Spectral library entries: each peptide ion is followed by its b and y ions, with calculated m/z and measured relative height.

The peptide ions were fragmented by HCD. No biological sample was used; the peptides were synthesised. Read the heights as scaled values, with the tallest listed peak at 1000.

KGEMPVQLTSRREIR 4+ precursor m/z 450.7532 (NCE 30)
175.12 = 125 "y1" | 288.20 = 73 "y2" | 386.89 = 32 "y9+++" | 417.25 = 15 "y3" | 442.24 = 134 "b8++"
446.21 = 39 "b4" | 452.27 = 235 "y11+++" | 495.95 = 144 "y12+++" | 515.81 = 78 "y8++" | 538.96 = 87 "y13+++"
543.26 = 25 "b5" | 557.97 = 1000 "y14+++" | 579.84 = 123 "y9++" | 629.37 = 32 "y10++" | 642.33 = 20 "b6"
677.90 = 234 "y11++" | 743.42 = 57 "y12++"

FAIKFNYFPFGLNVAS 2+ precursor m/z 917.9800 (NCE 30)
106.05 = 28 "y1" | 177.09 = 127 "y2" | 219.11 = 593 "b2" | 276.16 = 65 "y3" | 332.20 = 204 "b3"
390.20 = 91 "y4" | 460.29 = 138 "b4" | 516.27 = 120 "b8++" | 560.30 = 28 "y6" | 564.80 = 154 "b9++"
607.36 = 267 "b5" | 638.33 = 51 "b10++" | 666.84 = 191 "b11++" | 707.37 = 51 "y7" | 721.40 = 250 "b6"
723.38 = 62 "b12++" | 780.41 = 58 "b13++" | 804.43 = 629 "y8" | 829.94 = 167 "b14++" | 884.47 = 498 "b7"
951.49 = 143 "y9" | 1031.53 = 1000 "b8" | 1114.56 = 71 "y10" | 1128.59 = 40 "b9" | 1275.66 = 119 "b10"
1332.68 = 170 "b11" | 1445.76 = 86 "b12" | 1503.76 = 20 "y13" | 1559.80 = 50 "b13"

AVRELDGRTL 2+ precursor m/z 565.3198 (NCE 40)
132.10 = 737 "y1" | 171.11 = 190 "b2" | 327.21 = 224 "b3" | 446.27 = 1000 "y4" | 449.25 = 206 "b8++"
456.26 = 233 "b4" | 561.30 = 339 "y5" | 569.34 = 176 "b5" | 674.38 = 176 "y6" | 684.37 = 774 "b6"
741.39 = 196 "b7" | 803.43 = 192 "y7"

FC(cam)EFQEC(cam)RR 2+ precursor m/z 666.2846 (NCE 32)
175.12 = 634 "y1" | 308.11 = 768 "b2" | 374.68 = 84 "y5++" | 437.15 = 621 "b3" | 448.21 = 1000 "y6++"
491.25 = 224 "y3" | 512.74 = 295 "y7++" | 592.75 = 354 "y8++" | 712.28 = 121 "b5" | 1024.46 = 81 "y7"
1157.45 = 286 "b8"